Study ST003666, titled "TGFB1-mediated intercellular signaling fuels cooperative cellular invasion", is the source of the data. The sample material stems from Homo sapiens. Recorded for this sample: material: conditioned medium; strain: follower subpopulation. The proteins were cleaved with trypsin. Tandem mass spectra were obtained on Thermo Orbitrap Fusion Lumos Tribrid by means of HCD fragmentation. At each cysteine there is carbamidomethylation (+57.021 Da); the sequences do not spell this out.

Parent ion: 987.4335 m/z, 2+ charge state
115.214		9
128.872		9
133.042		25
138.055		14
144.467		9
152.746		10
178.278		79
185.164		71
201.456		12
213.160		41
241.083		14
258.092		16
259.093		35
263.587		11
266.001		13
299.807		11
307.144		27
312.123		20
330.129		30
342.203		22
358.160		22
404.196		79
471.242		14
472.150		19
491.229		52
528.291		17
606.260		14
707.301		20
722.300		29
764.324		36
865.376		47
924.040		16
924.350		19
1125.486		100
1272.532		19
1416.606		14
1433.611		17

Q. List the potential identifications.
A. LVEEACFPYTGTDSPCK (99%)

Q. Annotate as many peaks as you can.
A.
- Imm-C(cam), 133.042
- a2, 185.164
- b2, 213.160
- internal EE-H2O, 241.083
- internal PC, 258.092
- internal EE, 259.093
- y2, 307.144
- internal EEA, 330.129
- b3, 342.203
- internal VEE, 358.160
- y3, 404.196
- b4, 471.242
- y4, 491.229
- y5, 606.260
- y6, 707.301
- y7, 764.324
- y8, 865.376
- y10, 1125.486

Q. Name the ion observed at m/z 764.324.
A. At m/z 764.324: y7, corresponding to the last 7 residues (GTDSPCK), charge 1+.

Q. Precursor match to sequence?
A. We calculate m/z 987.4346, so the error is -1.1 ppm.

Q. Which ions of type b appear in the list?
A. b2, b3 and b4.

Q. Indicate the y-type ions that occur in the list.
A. y2, y3, y4, y5, y6, y7, y8 and y10.